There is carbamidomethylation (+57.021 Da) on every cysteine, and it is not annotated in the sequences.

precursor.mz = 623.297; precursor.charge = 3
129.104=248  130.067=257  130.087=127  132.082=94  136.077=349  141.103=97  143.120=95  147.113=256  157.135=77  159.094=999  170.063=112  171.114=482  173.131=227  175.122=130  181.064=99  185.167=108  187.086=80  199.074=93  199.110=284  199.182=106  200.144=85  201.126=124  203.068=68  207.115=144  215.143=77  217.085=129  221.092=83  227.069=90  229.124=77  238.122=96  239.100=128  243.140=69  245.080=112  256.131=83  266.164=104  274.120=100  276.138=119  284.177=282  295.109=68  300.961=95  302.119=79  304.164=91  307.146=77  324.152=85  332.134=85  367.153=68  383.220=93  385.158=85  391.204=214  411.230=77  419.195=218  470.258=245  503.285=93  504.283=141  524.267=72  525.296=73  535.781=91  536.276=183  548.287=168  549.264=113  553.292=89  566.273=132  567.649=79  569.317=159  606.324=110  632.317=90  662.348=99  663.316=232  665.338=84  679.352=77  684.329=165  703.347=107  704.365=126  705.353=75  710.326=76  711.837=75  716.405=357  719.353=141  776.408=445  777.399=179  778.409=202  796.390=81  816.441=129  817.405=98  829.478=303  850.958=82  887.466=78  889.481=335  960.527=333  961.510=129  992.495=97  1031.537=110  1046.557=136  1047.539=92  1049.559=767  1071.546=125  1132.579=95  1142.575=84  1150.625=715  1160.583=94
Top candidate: EDWDSFQAILDHTYK, 0.99
Modified residues: none
Chemical formula: C85H118N20O28
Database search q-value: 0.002
Organism: Homo sapiens
Observed mass: 1866.869 Da
Order not fixed by the main ion series: E1-D2, D4-Q7, T13-Y14
Identified fragments: 147.11 -> y1, 411.23 -> y3, 548.29 -> y4, 663.32 -> y5, 776.41 -> y6, 889.48 -> y7, 960.53 -> y8, 719.35 -> y12 2+, 245.08 -> b2, 129.10 -> y1-H2O, 130.09 -> y1-NH3, 1071.55 -> y9-NH3, 535.78 -> y9-H2O 2+, 536.28 -> y9-NH3 2+, 227.07 -> b2-H2O, 217.09 -> a2, 136.08 -> immonium Y, 159.09 -> immonium W

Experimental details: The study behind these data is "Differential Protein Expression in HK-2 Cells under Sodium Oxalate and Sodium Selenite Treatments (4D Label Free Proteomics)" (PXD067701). Species sampled: Homo sapiens. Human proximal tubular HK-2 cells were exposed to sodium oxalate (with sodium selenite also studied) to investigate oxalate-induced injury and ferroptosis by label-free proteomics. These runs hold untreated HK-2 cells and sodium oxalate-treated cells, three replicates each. Conditions of this sample: strain: HK-2; material: cells. For digestion, trypsin was used. Recorded with HCD fragmentation (instrument: Q Exactive).